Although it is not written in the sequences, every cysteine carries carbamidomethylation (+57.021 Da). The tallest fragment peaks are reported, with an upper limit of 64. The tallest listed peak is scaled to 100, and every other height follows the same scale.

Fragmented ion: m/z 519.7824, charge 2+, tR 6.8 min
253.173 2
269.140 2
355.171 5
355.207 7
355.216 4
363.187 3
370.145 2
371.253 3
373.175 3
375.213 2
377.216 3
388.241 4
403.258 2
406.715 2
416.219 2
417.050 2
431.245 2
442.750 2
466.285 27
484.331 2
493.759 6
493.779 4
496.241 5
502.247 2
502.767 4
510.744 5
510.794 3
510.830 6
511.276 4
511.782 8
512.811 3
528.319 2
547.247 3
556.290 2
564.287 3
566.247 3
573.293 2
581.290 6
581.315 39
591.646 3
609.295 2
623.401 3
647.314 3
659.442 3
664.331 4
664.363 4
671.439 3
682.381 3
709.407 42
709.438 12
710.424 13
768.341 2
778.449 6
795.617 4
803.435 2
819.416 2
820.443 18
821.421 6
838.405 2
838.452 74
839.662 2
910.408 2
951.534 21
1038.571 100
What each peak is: 355.207 y(5)^2, 373.175 internal EKD, 466.285 y(3), 511.276 precursor-NH3^2, 564.287 y(4)-NH3, 573.293 b(5), 581.315 y(4), 709.407 y(5), 820.443 y(6)-H2O, 821.421 y(6)-NH3, 838.452 y(6), 951.534 y(7), 1038.571 precursor
Suggested sequence: SLEKDYKR
Conf.: secure
Not ruled out: nothing close
Modified residues: none | Monoisotopic mass: 1037.5506 Da | Backbone bonds with an ion: 5 of 7 | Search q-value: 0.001

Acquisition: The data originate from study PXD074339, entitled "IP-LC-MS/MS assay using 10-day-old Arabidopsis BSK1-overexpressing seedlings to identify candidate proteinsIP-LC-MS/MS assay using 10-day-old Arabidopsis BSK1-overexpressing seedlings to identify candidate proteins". The specimen is from Arabidopsis thaliana. The sample: material: seedlings; time: 10 days; extract: anti-GFP immunoprecipitation. Cleaved with trypsin. Fragmentation was carried out by CID, with timsTOF Pro as the instrument.